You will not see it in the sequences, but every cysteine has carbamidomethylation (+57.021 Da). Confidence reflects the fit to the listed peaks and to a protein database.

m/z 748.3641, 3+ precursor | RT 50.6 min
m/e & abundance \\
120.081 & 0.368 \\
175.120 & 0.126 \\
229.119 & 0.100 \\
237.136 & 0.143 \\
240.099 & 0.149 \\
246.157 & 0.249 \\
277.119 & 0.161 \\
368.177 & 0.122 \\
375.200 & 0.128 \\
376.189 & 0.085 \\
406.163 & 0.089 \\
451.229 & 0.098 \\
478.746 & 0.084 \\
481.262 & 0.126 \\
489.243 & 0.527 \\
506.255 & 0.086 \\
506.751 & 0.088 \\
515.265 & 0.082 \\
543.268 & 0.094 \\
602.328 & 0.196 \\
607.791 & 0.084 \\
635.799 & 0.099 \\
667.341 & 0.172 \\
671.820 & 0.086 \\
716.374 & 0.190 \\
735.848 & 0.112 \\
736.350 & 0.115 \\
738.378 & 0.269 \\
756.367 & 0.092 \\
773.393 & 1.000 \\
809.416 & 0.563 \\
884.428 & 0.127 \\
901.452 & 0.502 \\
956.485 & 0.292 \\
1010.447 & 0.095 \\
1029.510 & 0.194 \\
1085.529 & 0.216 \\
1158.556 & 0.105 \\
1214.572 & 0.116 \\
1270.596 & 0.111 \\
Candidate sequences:
1. VHMLWAAFEEQQGNINEAR | high
Elemental formula: C98H147N29O30S; Error: +5.1 ppm; Explained intensity: 91%; From protein: Pre-mRNA-processing factor 39 (PRPF39, Q86UA1); Protein positions: 423-441; Taxon: Homo sapiens
Ion assignments:
imm(F)	120.08
y1	175.12
b2	237.14
y2	246.16
internal FE	277.12
b3	368.18
y3	375.20
internal FEE	406.16
y8++	451.23
b8++	478.75
b4	481.26
y4	489.24
y9-H2O++	506.26
y9-NH3++	506.75
b9++	543.27
y5	602.33
b10++	607.79
b5	667.34
b11++	671.82
y6	716.37
b12++	735.85
b12++ M+1	736.35
b6	738.38
y7-NH3	756.37
y7	773.39
b7	809.42
y8-NH3	884.43
y8	901.45
b8	956.49
y9	1029.51
b9	1085.53
y10	1158.56
b10	1214.57

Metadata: This sample is of Homo sapiens origin. For these spectra the fragmentation method was HCD.